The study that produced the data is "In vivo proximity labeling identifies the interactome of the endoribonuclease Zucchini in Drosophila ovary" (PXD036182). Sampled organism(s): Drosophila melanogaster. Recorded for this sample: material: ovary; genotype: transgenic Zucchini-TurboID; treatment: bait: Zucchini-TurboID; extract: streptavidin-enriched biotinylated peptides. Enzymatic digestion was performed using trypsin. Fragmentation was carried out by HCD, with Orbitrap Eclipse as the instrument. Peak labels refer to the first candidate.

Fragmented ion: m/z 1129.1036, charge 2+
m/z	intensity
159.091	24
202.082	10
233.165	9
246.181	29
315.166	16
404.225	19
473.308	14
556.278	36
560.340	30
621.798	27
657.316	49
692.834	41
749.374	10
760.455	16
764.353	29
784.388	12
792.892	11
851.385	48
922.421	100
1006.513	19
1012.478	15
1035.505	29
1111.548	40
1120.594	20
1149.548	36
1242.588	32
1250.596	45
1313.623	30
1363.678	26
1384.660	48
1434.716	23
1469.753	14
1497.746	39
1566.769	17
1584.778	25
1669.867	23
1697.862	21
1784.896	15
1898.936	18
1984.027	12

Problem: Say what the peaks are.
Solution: 246.181 [y2], 473.308 [y4], 560.340 [y5], 760.455 [y7], 1012.478 [b10], 1111.548 [b11], 556.278 [b11^2+], 1242.588 [b12], 621.798 [b12^2+], 1313.623 [b13], 657.316 [b13^2+], 1384.660 [b14], 692.834 [b14^2+], 1497.746 [b15], 749.374 [b15^2+], 1584.778 [b16], 792.892 [b16^2+], 1697.862 [b17], 1784.896 [b18], 1898.936 [b19], 1006.513 [b20^2+], 1566.769 [b16-H2O], 1469.753 [a15], 1669.867 [a17], 1120.594 [parent-NH3^2+], 202.082 [internal SN], 315.166 [internal ISN]

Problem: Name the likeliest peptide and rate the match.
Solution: (-17.03)-QSGASVRTQNVMAALSISNIVK (confidence 0.99)

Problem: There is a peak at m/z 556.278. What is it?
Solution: That peak, m/z 556.278, is b11^2+: the first 11 residues (QSGASVRTQNV), charge 2+.